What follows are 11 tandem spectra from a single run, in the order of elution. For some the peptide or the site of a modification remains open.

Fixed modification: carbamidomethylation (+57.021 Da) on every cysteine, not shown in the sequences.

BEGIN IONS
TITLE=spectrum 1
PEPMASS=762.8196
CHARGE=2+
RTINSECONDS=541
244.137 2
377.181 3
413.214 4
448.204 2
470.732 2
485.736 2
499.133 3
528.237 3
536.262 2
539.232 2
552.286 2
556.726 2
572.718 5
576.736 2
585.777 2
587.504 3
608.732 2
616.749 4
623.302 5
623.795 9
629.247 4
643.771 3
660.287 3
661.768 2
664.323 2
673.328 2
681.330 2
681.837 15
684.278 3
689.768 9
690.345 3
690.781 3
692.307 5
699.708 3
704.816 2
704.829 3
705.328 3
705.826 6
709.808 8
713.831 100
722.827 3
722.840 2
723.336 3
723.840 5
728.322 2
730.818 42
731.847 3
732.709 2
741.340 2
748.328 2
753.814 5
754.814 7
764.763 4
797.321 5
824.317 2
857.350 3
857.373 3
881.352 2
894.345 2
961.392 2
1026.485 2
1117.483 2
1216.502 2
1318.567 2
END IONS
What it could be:
* RSS[Phospho]KEEAEM[Oxidation]AYK | likely
* RS[Phospho]SKEEAEM[Oxidation]AYK | long shot
Interpreted peaks, taking the likeliest candidate: 713.831 p-H3PO4++ | 730.818 p-CH4SO++ | 689.768 b11++ | 797.321 b6+ | 572.718 b9++ | 753.814 p-H2O++ | 857.373 y7+ | 728.322 y6+ | 244.137 b2+ | 664.323 y6-CH4SO+ | 1117.483 b10-H3PO4+ | 539.232 b4+

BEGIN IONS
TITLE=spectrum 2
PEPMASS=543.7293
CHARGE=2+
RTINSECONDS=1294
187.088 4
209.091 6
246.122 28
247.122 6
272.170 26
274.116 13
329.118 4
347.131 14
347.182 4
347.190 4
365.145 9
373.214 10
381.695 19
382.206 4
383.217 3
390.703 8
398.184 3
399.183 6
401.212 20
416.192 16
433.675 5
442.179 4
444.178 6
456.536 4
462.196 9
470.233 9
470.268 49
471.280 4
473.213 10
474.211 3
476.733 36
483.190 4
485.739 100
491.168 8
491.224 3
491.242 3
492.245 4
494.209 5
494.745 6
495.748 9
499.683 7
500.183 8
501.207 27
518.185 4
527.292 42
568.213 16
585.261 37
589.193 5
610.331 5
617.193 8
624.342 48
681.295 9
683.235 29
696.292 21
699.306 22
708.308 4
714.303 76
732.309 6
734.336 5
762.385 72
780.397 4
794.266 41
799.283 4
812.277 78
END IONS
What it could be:
* [Gln->pyro-Glu]-QPSS[Phospho]PGPTPR | very likely
* [Gln->pyro-Glu]-QPS[Phospho]SPGPTPR | long shot
Interpreted peaks, taking the likeliest candidate: 470.268 y4+ | 624.342 y6+ | 527.292 y5+ | 272.170 y2+ | 373.214 y3+ | 365.145 b4-H3PO4+ | 462.196 b5-H3PO4+ | 617.193 b6+ | 390.703 y8-H3PO4++ | 494.745 p-H3PO4++ | 209.091 b2+ | 347.182 y7-H3PO4++ | 780.397 y8-H3PO4+

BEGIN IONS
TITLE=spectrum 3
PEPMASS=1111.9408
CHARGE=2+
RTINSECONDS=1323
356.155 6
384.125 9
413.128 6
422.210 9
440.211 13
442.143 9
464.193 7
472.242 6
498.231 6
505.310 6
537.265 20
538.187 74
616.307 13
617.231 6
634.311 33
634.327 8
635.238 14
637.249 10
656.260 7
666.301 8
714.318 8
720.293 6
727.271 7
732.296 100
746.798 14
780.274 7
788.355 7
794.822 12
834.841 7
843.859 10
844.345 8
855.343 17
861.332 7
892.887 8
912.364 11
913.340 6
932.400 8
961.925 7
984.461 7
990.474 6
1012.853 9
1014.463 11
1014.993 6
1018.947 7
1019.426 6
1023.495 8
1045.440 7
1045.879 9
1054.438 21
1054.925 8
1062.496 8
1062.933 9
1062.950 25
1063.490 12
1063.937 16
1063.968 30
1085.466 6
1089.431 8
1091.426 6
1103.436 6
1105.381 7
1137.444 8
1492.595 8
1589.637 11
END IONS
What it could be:
* DHMNASAQGHSPEEPPPPSS[Phospho]A | toss-up
* DHMNASAQGHSPEEPPPPS[Phospho]SA | toss-up
Interpreted peaks, taking the likeliest candidate: 732.296 y7+ | 538.187 y5+ | 1062.950 p-H3PO4++ | 1054.438 y20++ | 537.265 y6-H3PO4+ | 855.343 b8+ | 635.238 y6+ | 440.211 y5-H3PO4+ | 794.822 b15++ | 912.364 b9+ | 384.125 b3+ | 634.327 y7-H3PO4+ | 727.271 b7+ | 1045.440 y20-H2O++ | 656.260 y12++ | 834.841 b16-NH3++ | 861.332 y8+ | 1103.436 p-NH3++ | 617.231 y6-H2O+

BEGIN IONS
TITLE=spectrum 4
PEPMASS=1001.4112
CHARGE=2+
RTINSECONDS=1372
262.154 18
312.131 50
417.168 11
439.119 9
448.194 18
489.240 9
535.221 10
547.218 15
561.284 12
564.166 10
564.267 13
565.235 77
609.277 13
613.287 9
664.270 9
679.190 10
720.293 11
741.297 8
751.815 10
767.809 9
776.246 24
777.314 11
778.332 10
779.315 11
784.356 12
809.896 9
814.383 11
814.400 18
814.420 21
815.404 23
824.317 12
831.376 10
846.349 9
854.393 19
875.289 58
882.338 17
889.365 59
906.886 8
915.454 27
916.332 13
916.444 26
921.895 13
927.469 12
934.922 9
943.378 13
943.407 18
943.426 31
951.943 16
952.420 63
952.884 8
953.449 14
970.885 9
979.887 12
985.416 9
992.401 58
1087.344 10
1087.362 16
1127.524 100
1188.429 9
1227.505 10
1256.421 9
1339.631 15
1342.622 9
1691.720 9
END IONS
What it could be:
* SHSPSS[Phospho]PDPDTPSPVGDSR | toss-up
* SHSPS[Phospho]SPDPDTPSPVGDSR | long shot
Interpreted peaks, taking the likeliest candidate: 1127.524 y11+ | 565.235 b6-H3PO4+ | 952.420 p-H3PO4++ | 889.365 y17++ | 875.289 b8+ | 992.401 p-H2O++ | 312.131 b3+ | 915.454 y9+ | 814.400 y8+ | 262.154 y2+ | 1087.362 b10+ | 1339.631 y13+ | 564.267 y11++ | 417.168 y4-NH3+ | 777.314 b8-H3PO4+ | 564.166 int. PSS[Phospho]PD | 613.287 y6-NH3+ | 439.119 int. SPSS[Phospho] | 1188.429 b11+

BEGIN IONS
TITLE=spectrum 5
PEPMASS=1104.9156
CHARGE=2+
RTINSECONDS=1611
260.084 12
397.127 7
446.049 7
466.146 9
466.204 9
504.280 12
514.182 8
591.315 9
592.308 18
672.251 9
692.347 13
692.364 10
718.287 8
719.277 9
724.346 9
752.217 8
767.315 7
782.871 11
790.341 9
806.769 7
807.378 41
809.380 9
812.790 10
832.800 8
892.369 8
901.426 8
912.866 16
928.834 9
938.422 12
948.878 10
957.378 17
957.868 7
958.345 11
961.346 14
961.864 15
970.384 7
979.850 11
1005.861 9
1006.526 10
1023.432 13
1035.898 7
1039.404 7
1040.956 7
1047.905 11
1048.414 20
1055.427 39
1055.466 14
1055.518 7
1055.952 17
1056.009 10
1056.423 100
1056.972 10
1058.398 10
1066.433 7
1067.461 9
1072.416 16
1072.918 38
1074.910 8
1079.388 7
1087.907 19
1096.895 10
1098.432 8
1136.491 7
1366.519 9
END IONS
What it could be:
* AQSNGSGNGSDS[Phospho]EMDTSSLER | likely
* AQSNGSGNGS[Phospho]DSEMDTSSLER | long shot
Interpreted peaks, taking the likeliest candidate: 807.378 y7+ | 1055.952 p-H3PO4++ | 957.378 b11-H2O+ | 912.866 y18-H3PO4++ | 961.864 y18++ | 938.422 y8+ | 504.280 y4+ | 958.345 b11-NH3+ | 692.364 y6+ | 1067.461 y9+ | 591.315 y5+ | 832.800 y15++ | 1136.491 y10-H3PO4+

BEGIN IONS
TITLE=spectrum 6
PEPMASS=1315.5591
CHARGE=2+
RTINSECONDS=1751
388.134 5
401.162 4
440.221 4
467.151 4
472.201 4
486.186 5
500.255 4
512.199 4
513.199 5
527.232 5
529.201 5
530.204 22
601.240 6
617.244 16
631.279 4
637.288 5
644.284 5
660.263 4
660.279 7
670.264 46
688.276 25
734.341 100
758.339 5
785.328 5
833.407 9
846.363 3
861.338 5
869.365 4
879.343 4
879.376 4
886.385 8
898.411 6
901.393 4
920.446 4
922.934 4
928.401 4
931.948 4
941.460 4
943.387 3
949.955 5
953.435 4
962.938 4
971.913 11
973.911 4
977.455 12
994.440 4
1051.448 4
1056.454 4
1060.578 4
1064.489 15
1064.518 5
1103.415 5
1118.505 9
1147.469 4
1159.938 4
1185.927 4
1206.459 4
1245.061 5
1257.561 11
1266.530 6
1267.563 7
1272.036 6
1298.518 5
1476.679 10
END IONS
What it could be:
* SPSEESAPTTS[Phospho]PESVSGSVPSSGSSGR | likely
* SPSEESAPTT[Phospho]SPESVSGSVPSSGSSGR | long shot
Interpreted peaks, taking the likeliest candidate: 734.341 y8+ | 670.264 b7-H2O+ | 688.276 b7+ | 530.204 b5+ | 617.244 b6+ | 1064.489 y12+ | 977.455 y11+ | 971.913 y20++ | 1476.679 y16+ | 833.407 y9+ | 886.385 b9+ | 660.279 a7+ | 601.240 int. PSEESA | 1272.036 y26++ | 785.328 b8+ | 637.288 y7+ | 920.446 y10+ | 401.162 b4+ | 1056.454 b11-H3PO4+ | 922.934 y20-H3PO4++ | 467.151 int. PTTS[Phospho] | 512.199 b5-H2O+

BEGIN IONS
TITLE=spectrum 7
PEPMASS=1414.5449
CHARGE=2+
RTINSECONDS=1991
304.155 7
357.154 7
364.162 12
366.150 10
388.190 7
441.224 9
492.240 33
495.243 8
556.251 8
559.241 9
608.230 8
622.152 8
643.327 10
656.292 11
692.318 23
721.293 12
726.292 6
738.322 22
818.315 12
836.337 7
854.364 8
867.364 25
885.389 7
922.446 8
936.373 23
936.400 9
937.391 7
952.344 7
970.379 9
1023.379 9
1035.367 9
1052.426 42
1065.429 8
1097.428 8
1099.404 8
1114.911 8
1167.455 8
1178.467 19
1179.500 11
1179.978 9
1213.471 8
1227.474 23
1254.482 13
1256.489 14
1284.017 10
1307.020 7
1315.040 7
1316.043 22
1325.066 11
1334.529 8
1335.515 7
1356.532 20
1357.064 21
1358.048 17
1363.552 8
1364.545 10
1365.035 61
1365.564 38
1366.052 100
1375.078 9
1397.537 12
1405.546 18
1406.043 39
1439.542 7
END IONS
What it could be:
* CTLPEHES[Phospho]PSQDISDACEAESTER | likely
* CTLPEHESPS[Phospho]QDISDACEAESTER | long shot
Interpreted peaks, taking the likeliest candidate: 1052.426 y9+ | 1406.043 p-NH3++ | 1365.564 p-H3PO4++ | 492.240 y4+ | 867.364 b7+ | 692.318 y6+ | 1227.474 y21++ | 738.322 b6+ | 1178.467 y21-H3PO4++ | 1405.546 p-H2O++ | 1254.482 y11+ | 364.162 int. PEH | 1364.545 b12-H3PO4+ isotope | 1284.017 y22++ | 1363.552 b12-H3PO4+ | 1334.529 y23++ | 1167.455 y10+ | 1065.429 y19-H3PO4++ | 357.154 b3-H2O+

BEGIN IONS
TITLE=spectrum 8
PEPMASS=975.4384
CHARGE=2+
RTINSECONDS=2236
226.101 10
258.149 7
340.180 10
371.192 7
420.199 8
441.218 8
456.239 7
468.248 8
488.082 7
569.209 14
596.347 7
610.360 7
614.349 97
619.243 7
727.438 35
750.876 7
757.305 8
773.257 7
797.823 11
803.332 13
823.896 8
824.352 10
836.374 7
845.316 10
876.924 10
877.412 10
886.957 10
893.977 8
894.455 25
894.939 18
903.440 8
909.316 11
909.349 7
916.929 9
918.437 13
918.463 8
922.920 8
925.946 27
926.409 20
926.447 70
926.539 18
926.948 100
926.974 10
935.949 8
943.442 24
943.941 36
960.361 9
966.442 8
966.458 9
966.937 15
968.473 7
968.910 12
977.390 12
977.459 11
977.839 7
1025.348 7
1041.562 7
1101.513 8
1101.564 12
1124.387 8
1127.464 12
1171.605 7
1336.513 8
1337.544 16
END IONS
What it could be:
* HSQS[Phospho]M[Oxidation]IEDAQLPLEQK | toss-up
* HS[Phospho]QSM[Oxidation]IEDAQLPLEQK | toss-up
Interpreted peaks, taking the likeliest candidate: 926.948 p-H3PO4++ isotope | 614.349 y5+ | 926.447 p-H3PO4++ | 943.941 p-CH4SO++ isotope | 727.438 y6+ | 943.442 p-CH4SO++ | 926.539 y8+ | 966.937 p-NH3++ | 569.209 b5-H3PO4+ | 909.316 b7+ | 845.316 b7-CH4SO+ | 1336.513 b11+ | 468.248 int. PLEQ | 966.442 p-H2O++ | 371.192 int. LEQ | 596.347 y5-H2O+ | 258.149 y2-NH3+ | 1041.562 y9+

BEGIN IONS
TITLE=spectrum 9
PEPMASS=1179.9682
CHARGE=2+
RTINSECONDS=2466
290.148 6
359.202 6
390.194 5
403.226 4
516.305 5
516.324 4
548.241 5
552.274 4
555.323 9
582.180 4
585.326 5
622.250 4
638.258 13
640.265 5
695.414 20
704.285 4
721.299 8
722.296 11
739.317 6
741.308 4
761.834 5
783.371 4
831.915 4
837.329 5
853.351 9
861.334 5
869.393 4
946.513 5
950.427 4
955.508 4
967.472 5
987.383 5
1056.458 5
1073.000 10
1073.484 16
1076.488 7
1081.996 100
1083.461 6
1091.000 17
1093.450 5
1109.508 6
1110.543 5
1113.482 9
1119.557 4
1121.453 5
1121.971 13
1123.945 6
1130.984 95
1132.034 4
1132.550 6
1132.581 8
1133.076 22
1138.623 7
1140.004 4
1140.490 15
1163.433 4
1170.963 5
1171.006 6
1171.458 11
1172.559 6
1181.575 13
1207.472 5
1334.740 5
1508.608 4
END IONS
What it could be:
* SCYNLTNPSDSGRGS[Phospho]S[Phospho]LLDR | toss-up
* SCYNLTNPSDS[Phospho]GRGSS[Phospho]LLDR | long shot
* SCYNLTNPSDS[Phospho]GRGS[Phospho]SLLDR | long shot
Interpreted peaks, taking the likeliest candidate: 1130.984 p-H3PO4++ | 638.258 b5+ | 1171.458 p-NH3++ | 853.351 b7+ | 721.299 b6-H2O+ | 1109.508 y10-H3PO4+ | 290.148 y2+ | 739.317 b6+ | 761.834 y14-H3PO4++ | 1170.963 p-H2O++ | 585.326 y5-H3PO4+ | 861.334 y15++ | 1056.458 y18++ | 516.305 y4+ | 1207.472 y10+ | 403.226 y3+

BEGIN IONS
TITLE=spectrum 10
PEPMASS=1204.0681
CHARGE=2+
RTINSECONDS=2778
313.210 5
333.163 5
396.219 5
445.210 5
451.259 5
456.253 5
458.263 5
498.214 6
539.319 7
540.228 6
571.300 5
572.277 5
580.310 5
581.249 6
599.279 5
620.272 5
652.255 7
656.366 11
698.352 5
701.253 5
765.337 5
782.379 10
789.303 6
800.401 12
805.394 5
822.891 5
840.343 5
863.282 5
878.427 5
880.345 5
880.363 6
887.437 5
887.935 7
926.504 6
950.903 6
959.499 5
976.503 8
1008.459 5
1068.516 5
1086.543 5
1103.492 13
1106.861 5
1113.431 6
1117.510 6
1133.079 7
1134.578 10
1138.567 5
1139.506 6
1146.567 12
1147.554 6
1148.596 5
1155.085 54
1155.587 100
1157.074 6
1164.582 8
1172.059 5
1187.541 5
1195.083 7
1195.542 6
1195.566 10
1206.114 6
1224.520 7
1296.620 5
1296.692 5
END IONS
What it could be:
* RRGS[Phospho]DIDNPTLTVMDISPPSR | likely
* RRGSDIDNPTLT[Phospho]VMDISPPSR | long shot
* RRGSDIDNPT[Phospho]LTVMDISPPSR | long shot
Interpreted peaks, taking the likeliest candidate: 1155.587 p-H3PO4++ isotope | 1155.085 p-H3PO4++ | 656.366 y6+ | 782.379 b7-H3PO4+ | 1195.566 p-NH3++ | 1195.083 p-H2O++ | 652.255 b5+ | 880.363 b7+ | 1117.510 y20-NH3++ | 456.253 y4+ | 313.210 b2+ | 765.337 b6+

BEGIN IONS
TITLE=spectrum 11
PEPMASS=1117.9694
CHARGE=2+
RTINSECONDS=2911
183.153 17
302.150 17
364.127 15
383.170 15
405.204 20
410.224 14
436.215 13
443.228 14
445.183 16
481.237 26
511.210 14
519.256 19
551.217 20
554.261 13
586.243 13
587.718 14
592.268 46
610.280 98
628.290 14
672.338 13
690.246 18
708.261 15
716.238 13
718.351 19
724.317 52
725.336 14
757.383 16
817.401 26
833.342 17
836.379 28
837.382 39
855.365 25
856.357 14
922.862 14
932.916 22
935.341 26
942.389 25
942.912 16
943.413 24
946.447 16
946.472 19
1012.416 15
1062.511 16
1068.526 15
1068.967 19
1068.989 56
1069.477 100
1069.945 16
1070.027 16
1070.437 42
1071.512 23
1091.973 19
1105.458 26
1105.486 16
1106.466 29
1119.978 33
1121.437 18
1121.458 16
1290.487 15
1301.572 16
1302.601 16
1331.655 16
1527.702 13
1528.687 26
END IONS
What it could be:
* GPVS[Phospho]GTEPEPVYSMEAADYR | toss-up
* GPVSGT[Phospho]EPEPVYSMEAADYR | long shot
Interpreted peaks, taking the likeliest candidate: 610.280 b7-H3PO4+ | 1068.989 p-H3PO4++ | 724.317 y6+ | 1106.466 y9+ isotope | 836.379 b9-H3PO4+ | 481.237 b6-H3PO4+ | 1105.458 y9+ | 855.365 y7+ | 942.389 y8+ | 690.246 b7-H2O+ | 1301.572 y11+ | 364.127 int. PVS[Phospho] | 708.261 b7+ | 1527.702 y13+

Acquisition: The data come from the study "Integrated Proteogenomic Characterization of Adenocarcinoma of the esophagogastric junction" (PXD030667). The sample was taken from Homo sapiens. Proteogenomic study of adenocarcinoma of the esophagogastric junction (AEG), profiling the proteome and phosphoproteome of tumor tissues and paired normal adjacent tissues from 103 untreated patients. Tumor versus normal differences and proteomic subtypes of tumors were examined. Tissue ground in liquid nitrogen, Triton X-100 lysis, TCA precipitation, trypsin digestion; IMAC phosphopeptide enrichment for phosphoproteome; nanoElute nanoLC on 25 cm C18 column, timsTOF Pro in PASEF mode. Cleavage enzyme: trypsin.